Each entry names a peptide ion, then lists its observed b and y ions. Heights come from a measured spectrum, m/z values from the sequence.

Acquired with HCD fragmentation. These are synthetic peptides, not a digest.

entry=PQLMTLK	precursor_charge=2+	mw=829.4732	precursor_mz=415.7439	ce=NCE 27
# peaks
• mz:147.113 int:0.76 [y1]
• mz:226.119 int:0.81 [b2]
• mz:260.197 int:0.27 [y2]
• mz:339.203 int:0.30 [b3]
• mz:361.245 int:0.31 [y3]
• mz:470.243 int:0.15 [b4]
• mz:492.285 int:0.25 [y4]
• mz:571.291 int:0.20 [b5]
• mz:605.369 int:1.00 [y5]
• mz:684.375 int:0.09 [b6]
• mz:733.428 int:0.67 [y6]

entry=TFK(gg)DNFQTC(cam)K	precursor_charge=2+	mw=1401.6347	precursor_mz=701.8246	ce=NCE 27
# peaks
• mz:147.113 int:0.09 [y1]
• mz:249.123 int:0.16 [b2]
• mz:307.143 int:0.22 [y2]
• mz:408.191 int:0.33 [y3]
• mz:491.261 int:0.38 [b3]
• mz:536.250 int:0.16 [y4]
• mz:577.767 int:1.00 [y8^2]
• mz:606.288 int:0.10 [b4]
• mz:651.301 int:0.37 [y9^2]
• mz:683.318 int:0.16 [y5]
• mz:797.361 int:0.23 [y6]
• mz:867.400 int:0.06 [b6]
• mz:912.388 int:0.81 [y7]
• mz:995.458 int:0.08 [b7]
• mz:1096.506 int:0.04 [b8]
• mz:1154.526 int:0.68 [y8]

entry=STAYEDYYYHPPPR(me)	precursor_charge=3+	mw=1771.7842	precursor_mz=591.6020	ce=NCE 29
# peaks
• mz:189.087 int:0.21 [b2]
• mz:189.135 int:0.01 [y1]
• mz:240.650 int:0.06 [y4^2]
• mz:260.124 int:0.07 [b3]
• mz:286.187 int:0.04 [y2]
• mz:309.180 int:0.05 [y5^2]
• mz:383.240 int:0.12 [y3]
• mz:390.711 int:0.02 [y6^2]
• mz:472.243 int:0.02 [y7^2]
• mz:480.293 int:1.00 [y4]
• mz:553.775 int:0.15 [y8^2]
• mz:611.288 int:0.17 [y9^2]
• mz:617.352 int:0.23 [y5]
• mz:675.809 int:0.34 [y10^2]
• mz:757.341 int:0.34 [y11^2]
• mz:780.415 int:0.16 [y6]
• mz:792.859 int:0.38 [y12^2]
• mz:943.478 int:0.07 [y7]
• mz:1221.569 int:0.04 [y9]